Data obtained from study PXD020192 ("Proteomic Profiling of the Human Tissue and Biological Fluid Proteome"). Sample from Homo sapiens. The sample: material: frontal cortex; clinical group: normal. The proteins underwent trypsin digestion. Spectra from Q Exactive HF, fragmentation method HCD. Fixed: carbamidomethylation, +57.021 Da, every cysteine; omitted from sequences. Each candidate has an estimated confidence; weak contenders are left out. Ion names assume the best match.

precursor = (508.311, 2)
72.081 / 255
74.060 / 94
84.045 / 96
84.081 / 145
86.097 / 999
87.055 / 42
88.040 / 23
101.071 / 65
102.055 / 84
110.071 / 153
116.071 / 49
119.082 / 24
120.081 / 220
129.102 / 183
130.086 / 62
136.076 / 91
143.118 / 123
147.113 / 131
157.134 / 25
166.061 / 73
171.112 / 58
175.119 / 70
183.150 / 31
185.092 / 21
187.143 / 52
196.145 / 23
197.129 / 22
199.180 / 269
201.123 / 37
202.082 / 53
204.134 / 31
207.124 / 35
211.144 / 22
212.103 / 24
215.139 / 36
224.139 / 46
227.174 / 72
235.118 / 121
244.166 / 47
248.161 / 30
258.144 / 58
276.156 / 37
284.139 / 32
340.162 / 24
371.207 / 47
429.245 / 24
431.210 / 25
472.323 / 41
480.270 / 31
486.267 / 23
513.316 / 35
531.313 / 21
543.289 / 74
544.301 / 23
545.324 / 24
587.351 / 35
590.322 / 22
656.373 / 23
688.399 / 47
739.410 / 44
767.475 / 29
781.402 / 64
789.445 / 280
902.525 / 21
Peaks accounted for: 175.119 [y1 +R]; 472.323 [y4 +LLA]; 587.351 [y5 +D]; 688.399 [y6 +T]; 789.445 [y7 +T]; 902.525 [y8 +I]; 227.174 [b2 +LI]; 544.301 [b5 +TTD]; 199.180 [a2]; 431.210 [int. ITTD]; 74.060 [immonium T]; 86.097 [immonium L/I]; 88.040 [immonium D]
Leading candidate: LITTDLLAR (prob. 90%)
Modifications: none; Elemental formula: C45H82N12O14; Calculated mass: 1014.6073 Da; Neutral mass: 1014.607 Da; Specificity: one end was not made by the enzyme